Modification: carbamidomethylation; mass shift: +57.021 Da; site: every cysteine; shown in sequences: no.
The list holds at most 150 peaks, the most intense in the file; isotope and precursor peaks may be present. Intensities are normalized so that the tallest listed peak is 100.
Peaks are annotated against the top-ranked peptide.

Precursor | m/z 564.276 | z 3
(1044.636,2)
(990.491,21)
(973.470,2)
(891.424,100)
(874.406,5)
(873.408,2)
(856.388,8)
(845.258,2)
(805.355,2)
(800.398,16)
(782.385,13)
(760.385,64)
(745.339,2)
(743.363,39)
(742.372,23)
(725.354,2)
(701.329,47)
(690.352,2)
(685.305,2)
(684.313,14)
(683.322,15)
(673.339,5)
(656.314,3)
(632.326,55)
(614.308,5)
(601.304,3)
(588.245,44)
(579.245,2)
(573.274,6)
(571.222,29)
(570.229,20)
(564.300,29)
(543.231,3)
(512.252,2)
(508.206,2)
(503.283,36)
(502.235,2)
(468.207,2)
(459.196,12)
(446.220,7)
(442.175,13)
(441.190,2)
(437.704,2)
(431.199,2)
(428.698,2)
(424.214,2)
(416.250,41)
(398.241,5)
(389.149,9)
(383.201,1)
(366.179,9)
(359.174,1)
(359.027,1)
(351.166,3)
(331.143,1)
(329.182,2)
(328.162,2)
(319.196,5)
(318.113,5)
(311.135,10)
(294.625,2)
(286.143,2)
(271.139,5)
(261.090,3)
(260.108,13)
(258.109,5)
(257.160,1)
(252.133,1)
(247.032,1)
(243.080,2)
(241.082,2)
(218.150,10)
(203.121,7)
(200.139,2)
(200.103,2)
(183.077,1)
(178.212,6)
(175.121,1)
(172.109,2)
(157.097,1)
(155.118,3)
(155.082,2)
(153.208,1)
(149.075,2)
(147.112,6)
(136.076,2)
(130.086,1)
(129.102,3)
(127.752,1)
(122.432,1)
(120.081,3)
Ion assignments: 891.424 y8, 760.385 y7, 632.326 y6, 701.329 b7, 588.245 b6, 416.250 y4, 743.363 y7-NH3, 503.283 y5, 571.222 b6-NH3, 742.372 y7-H2O, 990.491 y9, 570.229 b6-H2O, 800.398 b8, 683.322 b7-H2O, 782.385 b8-H2O, 260.108 int(MQ), 442.175 b5-NH3, 311.135 b4-NH3, 218.150 y2, 389.149 int(MQE), 446.220 y8²⁺, 147.112 y1, 614.308 y6-H2O, 318.113 int(GME), 258.109 int(QE), 398.241 y4-H2O, 271.139 b3, 673.339 a7, 874.406 y8-NH3, 319.196 y3, 261.090 int(ME), 129.102 y1-H2O, 200.103 b2, 431.199 int(GMEI), 437.704 y8-NH3²⁺, 973.470 y9-NH3, 172.109 a2, 441.190 b5-H2O, 873.408 y8-H2O, 243.080 int(ME-H2O), 328.162 b4, 200.139 y2-H2O, 130.086 y1-NH3, 359.174 int(VMQ), 331.143 int(AAGM), 183.077 b2-NH3
Peptide call: QAAGMEIVMQESPTAK - 99%
Elemental formula: C70H119N19O25S2 | Share of listed intensity explained: 82% | Bonds covered: 13 of 15 | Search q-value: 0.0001 | Protein: Protein FAM98A (LOC113505056, A0A7E5WRW4) | Protein's organism: Trichoplusia ni

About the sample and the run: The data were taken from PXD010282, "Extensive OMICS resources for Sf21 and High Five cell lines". Species listed for the study: Spodoptera frugiperda and Trichoplusia ni. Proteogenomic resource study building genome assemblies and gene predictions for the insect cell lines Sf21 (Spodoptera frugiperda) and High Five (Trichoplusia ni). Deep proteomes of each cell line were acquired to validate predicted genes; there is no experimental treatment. Sample details: strain: High Five; material: cells; extract: tryptic peptides, high pH reversed-phase prefractionated; method: MaxQuant Andromeda peak list, HCD FTMS. Digestion: trypsin. Multiply charged fragments may be listed at their singly charged m/z, since the data were charge-deconvoluted.